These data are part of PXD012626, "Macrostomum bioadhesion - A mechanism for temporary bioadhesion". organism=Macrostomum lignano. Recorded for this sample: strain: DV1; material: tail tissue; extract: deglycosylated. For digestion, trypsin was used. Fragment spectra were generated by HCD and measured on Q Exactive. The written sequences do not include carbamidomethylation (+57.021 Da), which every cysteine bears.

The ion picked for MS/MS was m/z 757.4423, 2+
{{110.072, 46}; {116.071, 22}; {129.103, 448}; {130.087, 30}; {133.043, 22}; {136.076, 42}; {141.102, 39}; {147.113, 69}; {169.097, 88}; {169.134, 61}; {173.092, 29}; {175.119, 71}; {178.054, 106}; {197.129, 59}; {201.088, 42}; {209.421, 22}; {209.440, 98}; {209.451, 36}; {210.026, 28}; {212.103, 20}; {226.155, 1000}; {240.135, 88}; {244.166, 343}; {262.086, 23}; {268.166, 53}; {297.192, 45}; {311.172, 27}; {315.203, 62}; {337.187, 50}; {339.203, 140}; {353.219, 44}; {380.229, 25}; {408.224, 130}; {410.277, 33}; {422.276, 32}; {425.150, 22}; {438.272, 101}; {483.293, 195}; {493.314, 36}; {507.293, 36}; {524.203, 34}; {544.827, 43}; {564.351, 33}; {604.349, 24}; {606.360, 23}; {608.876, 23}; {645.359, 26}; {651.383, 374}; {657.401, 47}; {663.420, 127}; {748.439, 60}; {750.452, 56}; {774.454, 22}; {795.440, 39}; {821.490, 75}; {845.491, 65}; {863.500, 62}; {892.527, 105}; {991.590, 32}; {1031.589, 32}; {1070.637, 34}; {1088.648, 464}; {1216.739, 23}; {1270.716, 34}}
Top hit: EAPKPVAAVPAPAAPK (99%)
Formula: C70H116N18O19 | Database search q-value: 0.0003 | Protein match: H15 domain-containing protein (BOX15_Mlig032874g3, A0A267FX60) | Protein positions: 180-195 | Organism: Macrostomum lignano | Measured neutral mass: 1512.870 Da | Stretches of unproven order: E1-A2, P10-A11, P12-A13
What each peak is: y1-H2O+ 129.103, y1-NH3+ 130.087, internal AP-CO 141.102, y1+ 147.113, internal AP 169.097, internal PV-CO 169.134, a2+ 173.092, internal PV 197.129, b2+ 201.088, y2-H2O+ 226.155, internal APA 240.135, y2+ 244.166, internal PVA 268.166, y3-H2O+ 297.192, internal APAA 311.172, y3+ 315.203, internal PAPA 337.187, internal PVAA 339.203, b4-H2O+ 408.224, internal PKPV 422.276, internal PVAAV 438.272, y5+ 483.293, internal PKPVA 493.314, b11-H2O++ 507.293, y12++ 544.827, internal PKPVAA 564.351, b6-H2O+ 604.349, y13++ 608.876, y7+ 651.383, y14++ 657.401, precursor-H2O++ 748.439, y8+ 750.452, y9+ 821.490, b9-H2O+ 845.491, b9+ 863.500, y10+ 892.527, y11+ 991.590, b11+ 1031.589, y12+ 1088.648, y13+ 1216.739, b14+ 1270.716